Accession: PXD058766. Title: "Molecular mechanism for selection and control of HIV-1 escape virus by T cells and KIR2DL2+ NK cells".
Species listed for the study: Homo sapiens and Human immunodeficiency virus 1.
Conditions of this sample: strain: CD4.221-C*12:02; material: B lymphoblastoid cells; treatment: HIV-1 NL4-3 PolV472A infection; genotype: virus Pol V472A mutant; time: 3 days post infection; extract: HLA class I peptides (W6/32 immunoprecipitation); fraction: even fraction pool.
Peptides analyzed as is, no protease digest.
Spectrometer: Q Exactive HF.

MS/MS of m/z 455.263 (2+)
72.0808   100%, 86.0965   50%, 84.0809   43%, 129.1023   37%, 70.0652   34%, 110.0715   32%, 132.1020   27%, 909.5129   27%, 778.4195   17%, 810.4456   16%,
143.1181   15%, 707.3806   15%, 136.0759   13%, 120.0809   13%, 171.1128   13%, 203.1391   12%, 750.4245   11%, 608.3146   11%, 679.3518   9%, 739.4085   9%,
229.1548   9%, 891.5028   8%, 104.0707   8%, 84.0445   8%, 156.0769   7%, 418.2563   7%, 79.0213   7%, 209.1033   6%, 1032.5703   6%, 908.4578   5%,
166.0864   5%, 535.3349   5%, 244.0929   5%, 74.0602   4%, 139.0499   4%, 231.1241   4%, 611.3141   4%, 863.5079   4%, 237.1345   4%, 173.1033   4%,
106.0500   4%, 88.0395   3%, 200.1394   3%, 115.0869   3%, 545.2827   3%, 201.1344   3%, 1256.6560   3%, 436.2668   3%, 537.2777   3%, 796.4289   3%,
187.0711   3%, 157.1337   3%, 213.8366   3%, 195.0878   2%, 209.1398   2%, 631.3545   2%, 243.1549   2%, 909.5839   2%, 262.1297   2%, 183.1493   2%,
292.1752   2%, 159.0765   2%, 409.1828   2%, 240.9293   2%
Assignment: VAKHVGDAL, very strong
Chemical formula: C40H68N12O12; Share of listed intensity explained: 63%; Bond coverage: 7 of 8; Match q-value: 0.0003; Taxon: Homo sapiens
Interpreted peaks:
Imm-V 72.08
Imm-K-NH3 84.08
Imm-L/I 86.10
Imm-D 88.04
Imm-H 110.07
y1 132.10
a2 143.12
int DA-CO 159.08
b2 171.11
int DA 187.07
int AK 200.14
y2 203.14
int HV-CO 209.14
int HV 237.13
int GDA 244.09
int HVGD 409.18
b4-H2O 418.26
b4 436.27
b5 535.33
y6 611.31
b7 707.38
y7 739.41
a8 750.42
b8 778.42
y8 810.45
prec 909.51